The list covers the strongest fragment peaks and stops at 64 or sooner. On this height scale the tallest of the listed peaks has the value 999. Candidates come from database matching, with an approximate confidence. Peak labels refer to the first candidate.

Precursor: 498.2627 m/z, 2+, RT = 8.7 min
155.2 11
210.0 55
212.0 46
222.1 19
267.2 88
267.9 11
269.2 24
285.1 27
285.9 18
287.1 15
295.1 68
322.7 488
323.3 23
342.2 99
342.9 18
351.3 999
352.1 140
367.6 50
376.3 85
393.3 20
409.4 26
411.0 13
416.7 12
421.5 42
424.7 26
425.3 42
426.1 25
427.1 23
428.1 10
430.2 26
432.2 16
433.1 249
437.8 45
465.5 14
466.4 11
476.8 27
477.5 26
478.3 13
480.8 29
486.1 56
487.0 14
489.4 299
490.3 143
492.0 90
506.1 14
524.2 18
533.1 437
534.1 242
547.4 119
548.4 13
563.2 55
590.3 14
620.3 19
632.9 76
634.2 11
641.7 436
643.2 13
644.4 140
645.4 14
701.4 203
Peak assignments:
a2+: 267.2
b2+: 295.1
y5++: 322.7
y6++: 351.3
b3+: 352.1
y1+: 376.3
precursor-H2O++: 489.4
y3+: 490.3
y4+: 547.4
y4+ M+1: 548.4
b6+: 563.2
y5+: 644.4
y5+ M+1: 645.4
y6+: 701.4
Peptide matches:
  MYGPGGGK[+229.1629] | 0.99
Mods: a TMT 6/10/11-plex tag on K8; Molecular formula: C41[13C]4H71N10[15N]O12S; Calculated monoisotopic mass: 994.5109 Da; Precursor error: -0.0 ppm; Share of listed intensity explained: 53%; Backbone bonds with an ion: 6 of 7; Protein match: Pancreatic adenocarcinoma up-regulated factor (ZG16B, Q96DA0); Location: 19-26; Organism: Homo sapiens; Precursor neutral mass: 994.511 Da; Order taken from the database: M1-Y2

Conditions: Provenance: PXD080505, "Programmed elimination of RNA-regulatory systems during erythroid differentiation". The study's record names Homo sapiens and Mus musculus. The study asks how the CTLH (GID) ubiquitin ligase complex, directed by YPEL5, eliminates RNA-regulatory proteins during late erythropoiesis. These runs are the 12 basic reversed-phase fractions of one TMT-multiplexed proteomics experiment on sorted blood reticulocytes, apparently comparing mice deficient in UBE2H or MAEA (CTLH pathway components) with controls. Sample conditions: material: sorted blood reticulocytes; method: TMT multiplexed, SPS-MS3 with FAIMS; fraction: BPRP fraction 11. The enzyme used for digestion was trypsin. Dissociation method: CID. Fragments were measured at unit resolution, so match them within 0.5 m/z.